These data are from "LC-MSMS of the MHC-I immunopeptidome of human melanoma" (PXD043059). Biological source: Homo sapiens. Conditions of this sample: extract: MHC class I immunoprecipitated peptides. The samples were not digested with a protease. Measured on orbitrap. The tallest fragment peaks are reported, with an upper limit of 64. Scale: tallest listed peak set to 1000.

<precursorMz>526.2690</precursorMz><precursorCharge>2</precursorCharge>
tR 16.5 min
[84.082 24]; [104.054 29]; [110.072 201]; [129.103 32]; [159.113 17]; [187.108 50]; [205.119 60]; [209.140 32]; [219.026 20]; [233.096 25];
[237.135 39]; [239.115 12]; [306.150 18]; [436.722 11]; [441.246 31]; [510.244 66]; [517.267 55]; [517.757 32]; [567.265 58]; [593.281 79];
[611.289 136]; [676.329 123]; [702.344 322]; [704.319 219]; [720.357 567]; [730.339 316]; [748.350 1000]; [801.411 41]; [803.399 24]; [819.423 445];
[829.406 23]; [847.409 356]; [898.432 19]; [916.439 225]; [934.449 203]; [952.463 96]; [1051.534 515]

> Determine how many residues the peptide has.
Residues: 9.

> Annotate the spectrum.
y2 +SV at 205.119, y4 +HV at 441.246, b4 at 510.244, b5 +T at 611.289, b5++ at 306.150, b6 +H at 748.350, b7 +V at 847.409, b8 +S at 934.449, y2-H2O at 187.108, b5-H2O at 593.281, b6-H2O at 730.339, b7-H2O at 829.406, b8-H2O at 916.439, a6 at 720.357, a7 at 819.423, precursor-H2O++ at 517.267, precursor-NH3++ at 517.757, precursor at 1051.534, int. HV-CO at 209.140, int. HV at 237.135, int. HT at 239.115, imm(H) at 110.072

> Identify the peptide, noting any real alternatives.
RESHTHVSV (confidence 99%)

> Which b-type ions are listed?
b4, b5, b6, b7 and b8.

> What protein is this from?
Regulator of nonsense transcripts 2 (UPF2, Q9HAU5), residues 299 to 307.